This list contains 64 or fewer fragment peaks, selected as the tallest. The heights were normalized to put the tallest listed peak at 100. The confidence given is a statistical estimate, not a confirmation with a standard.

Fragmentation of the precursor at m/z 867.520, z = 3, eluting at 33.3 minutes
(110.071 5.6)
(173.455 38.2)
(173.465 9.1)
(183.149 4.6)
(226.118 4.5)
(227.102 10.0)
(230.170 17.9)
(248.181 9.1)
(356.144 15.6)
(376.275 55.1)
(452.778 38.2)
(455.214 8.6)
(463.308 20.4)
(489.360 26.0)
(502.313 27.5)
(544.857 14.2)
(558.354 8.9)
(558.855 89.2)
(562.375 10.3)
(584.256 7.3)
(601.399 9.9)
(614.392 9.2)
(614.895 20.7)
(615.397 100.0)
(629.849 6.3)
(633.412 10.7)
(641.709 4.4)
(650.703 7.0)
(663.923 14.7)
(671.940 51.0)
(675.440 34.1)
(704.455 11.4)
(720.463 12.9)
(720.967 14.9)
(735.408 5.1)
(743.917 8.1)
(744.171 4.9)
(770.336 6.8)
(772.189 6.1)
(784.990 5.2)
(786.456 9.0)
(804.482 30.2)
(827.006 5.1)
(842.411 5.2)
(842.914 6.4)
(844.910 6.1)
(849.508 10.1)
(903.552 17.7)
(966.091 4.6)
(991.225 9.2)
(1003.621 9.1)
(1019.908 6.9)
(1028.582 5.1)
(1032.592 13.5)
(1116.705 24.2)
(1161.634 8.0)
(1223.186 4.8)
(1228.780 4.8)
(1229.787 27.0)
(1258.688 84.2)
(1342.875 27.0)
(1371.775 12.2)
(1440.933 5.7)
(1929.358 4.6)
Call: [+229.1629]-TK[+229.1629]TDVLILPEEVEWIK[+229.1629]
Confidence: 99%
Alternatives: none
Modifications: a TMT 6/10/11-plex tag on the N-terminus, a TMT 6/10/11-plex tag on K2 and a TMT 6/10/11-plex tag on K16
Chemical formula: C113[13C]12H205N22[15N]3O33
Monoisotopic mass: 2599.5445 Da
Bond coverage: 12 of 15
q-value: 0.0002
Protein match: Endoplasmic reticulum aminopeptidase 1 (ERAP1, Q9NZ08)
Order not shown by the fragments: T1-D4
Annotation: y1 at 376.275, y2 at 489.360, y3 at 675.440, y4 at 804.482, y5 at 903.552, y6 at 1032.592, y7 at 1161.634, y8 at 1258.688, y8 2+ at 629.849, y9 at 1371.775, b4 2+ at 452.778, b5 at 1003.621, b5 2+ at 502.313, b6 at 1116.705, b6 2+ at 558.855, b7 at 1229.787, b7 2+ at 615.397, b8 at 1342.875, b8 2+ at 671.940, b9 2+ at 720.463, b10 2+ at 784.990, b11 2+ at 849.508, internal-PE at 227.102, internal-PEE at 356.144, internal-PEEV at 455.214, internal-PEEVE at 584.256, internal-PEEVEW at 770.336, tag ion at 230.170, b9 2+ isotope at 720.967

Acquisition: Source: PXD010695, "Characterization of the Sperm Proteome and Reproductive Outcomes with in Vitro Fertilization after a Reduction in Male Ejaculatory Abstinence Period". Sample species: Homo sapiens. Conditions of this sample: material: sperm from semen; clinical group: normal. The sample was digested using trypsin. Fragment spectra were generated by HCD and measured on Orbitrap Fusion.